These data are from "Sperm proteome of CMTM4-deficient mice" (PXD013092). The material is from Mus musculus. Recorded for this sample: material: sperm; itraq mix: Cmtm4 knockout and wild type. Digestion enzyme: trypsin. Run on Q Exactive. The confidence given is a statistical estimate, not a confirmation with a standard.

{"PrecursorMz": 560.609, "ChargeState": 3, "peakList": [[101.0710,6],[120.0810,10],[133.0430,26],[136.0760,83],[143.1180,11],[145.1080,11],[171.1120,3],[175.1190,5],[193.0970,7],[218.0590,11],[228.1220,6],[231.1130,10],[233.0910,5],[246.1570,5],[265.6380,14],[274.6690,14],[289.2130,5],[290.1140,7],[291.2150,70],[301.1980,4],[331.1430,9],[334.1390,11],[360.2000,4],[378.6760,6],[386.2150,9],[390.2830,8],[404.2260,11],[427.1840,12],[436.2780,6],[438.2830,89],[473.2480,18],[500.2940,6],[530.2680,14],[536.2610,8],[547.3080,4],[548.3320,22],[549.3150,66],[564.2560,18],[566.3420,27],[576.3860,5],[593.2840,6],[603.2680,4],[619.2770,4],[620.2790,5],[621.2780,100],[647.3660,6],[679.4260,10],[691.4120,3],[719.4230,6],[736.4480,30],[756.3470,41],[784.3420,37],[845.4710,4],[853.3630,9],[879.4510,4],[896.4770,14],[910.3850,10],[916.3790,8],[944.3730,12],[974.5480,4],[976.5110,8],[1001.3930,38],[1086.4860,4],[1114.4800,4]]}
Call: (itraq4)-TGTC(cam)GYC(cam)GLQFK(itraq4)
Posterior probability: 99%
Other contenders: none in contention
Intensity explained: 78% | Cleavages seen: 10 of 11 | Protein match: NADH dehydrogenase [ubiquinone] iron-sulfur protein 6, mitochondrial (Ndufs6, P52503) | Position in protein: 101-112 | Organism: Mus musculus | Neutral mass: 1678.805 Da
Fragment ions: imm. Q 101.07, imm. F 120.08, imm. C(cam) 133.04, imm. Y 136.08, internal GL-CO 143.12, intact tag 145.11, internal GL 171.11, internal C(cam)G 218.06, b1+ 246.16, y1+ 291.22, internal C(cam)GL 331.14, b3-H2O+ 386.22, b3+ 404.23, y2+ 438.28, a4+ 536.26, y3-H2O+ 548.33, y3-NH3+ 549.32, b4+ 564.26, y3+ 566.34, a5+ 593.28, b5-H2O+ 603.27, b5+ 621.28, y4+ 679.43, y5-NH3+ 719.42, y5+ 736.45, a6+ 756.35, b6+ 784.34, y6-NH3+ 879.45, y6+ 896.48, a7+ 916.38, b7+ 944.37, b8+ 1001.39, a9+ 1086.49, b9+ 1114.48